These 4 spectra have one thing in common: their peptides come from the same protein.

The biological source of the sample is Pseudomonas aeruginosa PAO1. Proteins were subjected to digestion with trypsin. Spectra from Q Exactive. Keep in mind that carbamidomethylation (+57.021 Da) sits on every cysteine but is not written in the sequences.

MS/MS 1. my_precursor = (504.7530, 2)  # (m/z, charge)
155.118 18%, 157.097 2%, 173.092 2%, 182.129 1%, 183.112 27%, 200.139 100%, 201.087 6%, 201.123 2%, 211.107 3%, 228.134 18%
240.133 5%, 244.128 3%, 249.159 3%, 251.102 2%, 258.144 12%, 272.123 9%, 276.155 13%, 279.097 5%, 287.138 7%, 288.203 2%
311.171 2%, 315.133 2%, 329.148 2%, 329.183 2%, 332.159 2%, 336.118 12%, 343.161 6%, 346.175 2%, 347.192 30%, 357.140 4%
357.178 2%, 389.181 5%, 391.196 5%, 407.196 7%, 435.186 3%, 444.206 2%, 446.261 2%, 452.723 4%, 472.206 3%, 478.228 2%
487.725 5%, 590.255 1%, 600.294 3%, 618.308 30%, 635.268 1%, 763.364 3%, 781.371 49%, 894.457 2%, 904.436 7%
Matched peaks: y2 = 276.155 | y3 = 347.192 | y4 = 446.261 | y6 = 618.308 | y7 = 781.371 | y8 = 894.457 | b2 = 228.134 | b3 = 391.196 | y2-H2O = 258.144 | y3-H2O = 329.183 | y6-H2O = 600.294 | y7-H2O = 763.364 | b2-NH3 = 211.107 | a2 = 200.139 | GV internal = 157.097 | AE-CO internal = 173.092 | AE internal = 201.087 | YD-CO internal = 251.102 | DGV internal = 272.123 | YD internal = 279.097 | YDG internal = 336.118 | DGVA internal = 343.161 | GVAE internal = 357.178 | YDGV internal = 435.186
Top candidate: NLYDGVAEK (0.99)

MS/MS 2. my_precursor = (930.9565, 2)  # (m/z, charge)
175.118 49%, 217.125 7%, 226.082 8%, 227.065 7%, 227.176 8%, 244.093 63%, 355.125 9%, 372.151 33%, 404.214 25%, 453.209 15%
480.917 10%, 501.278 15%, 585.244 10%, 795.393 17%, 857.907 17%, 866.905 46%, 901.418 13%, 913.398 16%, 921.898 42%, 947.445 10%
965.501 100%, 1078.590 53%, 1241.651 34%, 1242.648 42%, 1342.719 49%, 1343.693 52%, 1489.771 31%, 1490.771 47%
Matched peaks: y1 = 175.118 | y3 = 453.209 | y6 = 795.393 | y8 = 965.501 | y9 = 1078.590 | y10 = 1241.651 | y12 = 1489.771 | b2 = 244.093 | b3 = 372.151 | b2-H2O = 226.082 | b2-NH3 = 227.065 | b3-NH3 = 355.125 | y10+i = 1242.648 | y12+i = 1490.771
Top candidate: DQQFTYLGLQTLYDR (0.99)

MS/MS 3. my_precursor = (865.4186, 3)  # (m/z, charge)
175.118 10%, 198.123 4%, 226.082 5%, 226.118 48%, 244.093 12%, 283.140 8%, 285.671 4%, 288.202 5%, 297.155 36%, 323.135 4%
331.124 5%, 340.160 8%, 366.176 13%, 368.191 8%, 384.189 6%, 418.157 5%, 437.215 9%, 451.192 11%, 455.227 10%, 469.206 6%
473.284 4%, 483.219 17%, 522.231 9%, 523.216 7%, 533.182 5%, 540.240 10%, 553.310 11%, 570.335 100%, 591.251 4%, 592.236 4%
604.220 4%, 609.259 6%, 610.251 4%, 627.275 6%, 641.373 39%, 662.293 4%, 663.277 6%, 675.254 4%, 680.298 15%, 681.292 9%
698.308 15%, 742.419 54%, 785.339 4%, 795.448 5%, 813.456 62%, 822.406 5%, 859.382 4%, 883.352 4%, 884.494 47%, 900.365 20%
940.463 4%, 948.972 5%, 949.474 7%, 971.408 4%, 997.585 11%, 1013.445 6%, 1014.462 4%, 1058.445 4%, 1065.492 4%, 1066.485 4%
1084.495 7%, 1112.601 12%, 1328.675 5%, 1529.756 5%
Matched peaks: y1 = 175.118 | y2 = 288.202 | y4 = 473.284 | y5 = 570.335 | y5^2 = 285.671 | y6 = 641.373 | y7 = 742.419 | y8 = 813.456 | y9 = 884.494 | y10 = 997.585 | y11 = 1112.601 | y15 = 1529.756 | y19^2 = 948.972 | y25^3 = 822.406 | b2 = 244.093 | b4 = 469.206 | b5 = 540.240 | b6 = 627.275 | b7 = 698.308 | b11 = 1065.492 | y5-NH3 = 553.310 | y8-H2O = 795.448 | y19-NH3^2 = 940.463 | b2-H2O = 226.082 | b3-H2O = 323.135 | b4-H2O = 451.192 | b5-H2O = 522.231 | b5-NH3 = 523.216 | b6-H2O = 609.259 | b6-NH3 = 610.251 | b7-H2O = 680.298 | PQ-CO internal = 198.123 | PQ internal = 226.118 | PGQ internal = 283.140 | PQA internal = 297.155 | SQD internal = 331.124 | NPQ internal = 340.160 | APQA internal = 368.191 | PQAS internal = 384.189 | DSSQ internal = 418.157 | PQASA internal = 455.227 | PQAAD internal = 483.219 | y19^2+i = 949.474
Top candidate: ENPQASAPQAADSSQDLAATAPGQLR (0.99)

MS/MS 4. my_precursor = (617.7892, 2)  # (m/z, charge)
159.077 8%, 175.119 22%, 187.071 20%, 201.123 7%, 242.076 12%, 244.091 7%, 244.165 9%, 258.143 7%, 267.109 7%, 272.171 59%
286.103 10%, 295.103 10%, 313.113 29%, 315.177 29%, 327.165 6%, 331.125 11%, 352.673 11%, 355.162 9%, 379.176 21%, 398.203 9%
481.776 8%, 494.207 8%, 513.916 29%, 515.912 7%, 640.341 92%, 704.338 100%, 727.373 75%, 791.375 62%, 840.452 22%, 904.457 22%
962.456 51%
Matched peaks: y1 = 175.119 | y3 = 379.176 | y4 = 494.207 | y6 = 704.338 | y6^2 = 352.673 | y7 = 791.375 | y8 = 904.457 | b2 = 187.071 | b3 = 244.091 | b4 = 331.125 | y3-CH4SO = 315.177 | y6-CH4SO = 640.341 | y7-CH4SO = 727.373 | y8-CH4SO = 840.452 | b4-H2O = 313.113 | a2 = 159.077 | SL internal = 201.123 | GSL internal = 258.143
Top candidate: ADGSLSPLDM(ox)GR (0.99)

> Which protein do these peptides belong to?
Ribonucleoside-diphosphate reductase (nrdA, Q9I4I1).

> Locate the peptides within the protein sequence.
ENPQASAPQAADSSQDLAATAPGQLR (8-33), ADGSLSPLDMGR (153-164), NLYDGVAEK (191-199), DQQFTYLGLQTLYDR (292-306).

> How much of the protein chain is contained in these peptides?
6% of the sequence (62 out of 963 residues).